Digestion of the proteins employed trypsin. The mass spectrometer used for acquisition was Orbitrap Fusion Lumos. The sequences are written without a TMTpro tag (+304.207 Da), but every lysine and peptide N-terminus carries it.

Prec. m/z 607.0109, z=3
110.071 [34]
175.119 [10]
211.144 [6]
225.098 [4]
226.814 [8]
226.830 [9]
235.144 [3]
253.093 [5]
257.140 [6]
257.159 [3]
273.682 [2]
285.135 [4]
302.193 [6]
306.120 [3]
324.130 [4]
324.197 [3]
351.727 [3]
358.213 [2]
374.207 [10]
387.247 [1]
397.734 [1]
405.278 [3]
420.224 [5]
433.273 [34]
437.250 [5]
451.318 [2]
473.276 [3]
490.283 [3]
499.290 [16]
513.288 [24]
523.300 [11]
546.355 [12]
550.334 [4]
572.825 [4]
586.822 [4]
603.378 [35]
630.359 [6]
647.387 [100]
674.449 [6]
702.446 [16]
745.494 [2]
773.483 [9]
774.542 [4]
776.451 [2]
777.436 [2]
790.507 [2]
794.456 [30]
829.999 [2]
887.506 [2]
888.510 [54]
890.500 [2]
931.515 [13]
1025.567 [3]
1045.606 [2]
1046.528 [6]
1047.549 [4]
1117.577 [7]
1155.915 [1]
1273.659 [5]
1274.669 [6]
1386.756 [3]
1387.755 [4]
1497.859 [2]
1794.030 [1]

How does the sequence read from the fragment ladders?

The precursor, m/z 607.0109 with charge state 3+, has neutral mass 1818.011 Da.

y series, read from the C-terminus, starting from water plus a proton (19.018):
y1 175.119: +156.101 = R
y3 437.250: +262.131 = a gap that fits V + Y (order open)
y4 550.334: +113.084 = L/I
y5 647.387: +97.053 = P
y6 794.456: +147.069 = F
y7 931.515: +137.059 = H
y(n) 1117.577: +186.062 = a gap that fits W, or A + D, or E + G (order open)
y(n) 1273.659: +156.082 = a gap that fits R, or G + V (order open)
y(n) 1386.756: +113.097 = L/I
Step from the last y ion to MH+: 432.26 = Q with the terminal +304.21

b series (read from the N-terminus; start 1.007, a proton):
b1 433.273: +432.266 = Q with the terminal +304.21
b2 546.355: +113.082 = L/I
b3 603.378: +57.023 = G
b4 702.446: +99.068 = V
b5 773.483: +71.037 = A
b6 888.510: +115.027 = D
b7 1025.567: +137.057 = H

So far the sequence reads QLGVADHFPL[gap 262.131]R, with masses in place of the unread parts. Read L as L or I.

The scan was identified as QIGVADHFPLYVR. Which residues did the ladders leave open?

The gap of 262.131 is YV, calculated 262.132.
Its calculated mass is 1818.011 Da, and the precursor gives 1818.011.

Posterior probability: 99%
Identified fragments: y1 175.119, y3 437.250, y4 550.334, y5 647.387, y5^2+ 324.197, y6 794.456, y6^2+ 397.734, y7 931.515, y9 1117.577, y11 1273.659, y12 1386.756, b1 433.273, b2 546.355, b3 603.378, b4 702.446, b5 773.483, b6 888.510, b7 1025.567, b7^2+ 513.288, b8^2+ 586.822, y2-NH3 257.159, y3-NH3 420.224, y5-NH3 630.359, y6-NH3 777.436, a1 405.278, a4 674.449, int. PL 211.144, int. DH-CO 225.098, int. DH 253.093, int. HF-CO 257.140, int. HF 285.135, int. ADH 324.130, int. FPL 358.213, int. PLY 374.207, int. PLYV 473.276, immonium H 110.071, y11 isotope 1274.669, y12 isotope 1387.755